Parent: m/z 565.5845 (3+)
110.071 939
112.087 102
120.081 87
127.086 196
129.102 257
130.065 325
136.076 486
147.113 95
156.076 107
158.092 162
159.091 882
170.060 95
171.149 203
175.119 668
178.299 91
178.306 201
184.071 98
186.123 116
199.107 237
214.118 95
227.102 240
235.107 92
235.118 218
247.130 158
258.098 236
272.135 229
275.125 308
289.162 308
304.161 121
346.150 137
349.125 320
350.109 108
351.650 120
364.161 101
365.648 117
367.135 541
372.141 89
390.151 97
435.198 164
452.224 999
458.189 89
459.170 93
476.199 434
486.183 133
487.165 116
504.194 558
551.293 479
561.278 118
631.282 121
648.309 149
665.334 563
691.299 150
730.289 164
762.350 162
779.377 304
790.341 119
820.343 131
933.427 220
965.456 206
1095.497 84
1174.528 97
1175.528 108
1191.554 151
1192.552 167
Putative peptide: NDHHPEWNNVYNR 0.99
Molecular formula: C73H99N25O23
Theoretical neutral mass: 1693.7346 Da
Precursor error: -1.7 ppm
Share of listed intensity explained: 77%
Bond coverage: 9 of 12
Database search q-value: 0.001
Protein: 4a-hydroxytetrahydrobiopterin dehydratase (O3P69_014874, A0AAW0TY68)
Position in protein: 55-67
Species: Scylla paramamosain
Precursor neutral mass: 1693.732 Da
Fragment assignments: [(175.119, "y1"), (289.162, "y2"), (452.224, "y3"), (551.293, "y4"), (665.334, "y5"), (779.377, "y6"), (965.456, "y7"), (1191.554, "y9"), (367.135, "b3"), (184.071, "b3²⁺"), (504.194, "b4"), (730.289, "b6"), (365.648, "b6²⁺"), (158.092, "y1-NH3"), (272.135, "y2-NH3"), (435.198, "y3-NH3"), (648.309, "y5-NH3"), (762.350, "y6-NH3"), (1174.528, "y9-NH3"), (349.125, "b3-H2O"), (350.109, "b3-NH3"), (486.183, "b4-H2O"), (487.165, "b4-NH3"), (476.199, "a4"), (186.123, "internal NV-CO"), (199.107, "internal PE-CO"), (214.118, "internal NV"), (227.102, "internal PE"), (235.118, "internal HP"), (247.130, "internal HH-CO"), (275.125, "internal HH"), (346.150, "internal HPE-H2O"), (364.161, "internal HPE"), (390.151, "internal DHH"), (110.071, "imm. H"), (112.087, "imm. R-NH3"), (136.076, "imm. Y"), (159.091, "imm. W"), (1175.528, "y9-NH3 isotope"), (1192.552, "y9 isotope")]

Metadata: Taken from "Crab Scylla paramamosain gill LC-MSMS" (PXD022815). Sample source (organism): Scylla paramamosain. Proteins were digested with trypsin. Data were collected with HCD fragmentation on Orbitrap Fusion Lumos.